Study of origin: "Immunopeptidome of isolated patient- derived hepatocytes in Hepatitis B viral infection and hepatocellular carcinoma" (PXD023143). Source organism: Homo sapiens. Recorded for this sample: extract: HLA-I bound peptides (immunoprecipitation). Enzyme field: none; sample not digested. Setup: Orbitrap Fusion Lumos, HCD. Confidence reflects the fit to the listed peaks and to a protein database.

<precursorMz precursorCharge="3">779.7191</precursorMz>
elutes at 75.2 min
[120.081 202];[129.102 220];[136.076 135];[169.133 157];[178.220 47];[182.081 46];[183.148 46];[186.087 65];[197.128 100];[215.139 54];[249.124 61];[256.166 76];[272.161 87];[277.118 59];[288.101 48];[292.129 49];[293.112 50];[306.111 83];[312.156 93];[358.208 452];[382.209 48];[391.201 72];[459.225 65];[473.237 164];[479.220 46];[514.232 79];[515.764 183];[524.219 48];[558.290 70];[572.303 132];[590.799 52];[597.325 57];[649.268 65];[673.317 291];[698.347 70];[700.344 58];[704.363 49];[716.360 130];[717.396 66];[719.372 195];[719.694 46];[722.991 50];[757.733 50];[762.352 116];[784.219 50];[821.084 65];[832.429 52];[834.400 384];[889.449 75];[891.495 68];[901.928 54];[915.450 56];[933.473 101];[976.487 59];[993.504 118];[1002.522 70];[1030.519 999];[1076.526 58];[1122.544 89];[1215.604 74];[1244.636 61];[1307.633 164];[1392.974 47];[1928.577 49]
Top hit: GTM[Oxidation]LGKIEFEGQPVDFVDPNK
ID confidence: 99%
Other candidates: nothing close
Modifications: oxidation on M3; Precursor error: -0.2 ppm; Share of listed intensity explained: 68%; Bond coverage: 11 of 20; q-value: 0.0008; Species: Homo sapiens
Fragment annotation: 120.081 -> imm F | 129.102 -> y1-H2O | 169.133 -> PV-CO internal | 186.087 -> GQ internal | 197.128 -> PV internal | 249.124 -> EF-CO internal | 277.118 -> EF internal | 288.101 -> b3-H2O | 306.111 -> b3 | 312.156 -> PVD internal | 358.208 -> y3 | 382.209 -> GQPV internal | 459.225 -> PVDF internal | 473.237 -> y4 | 515.764 -> y9++ | 558.290 -> PVDFV internal | 572.303 -> y5 | 673.317 -> PVDFVD internal | 717.396 -> b7 | 719.372 -> y6 | 834.400 -> y7 | 915.450 -> y8-H2O | 933.473 -> y8 | 976.487 -> b9-NH3 | 993.504 -> b9 | 1030.519 -> y9 | 1122.544 -> b10 | 1215.604 -> y11 | 1307.633 -> b12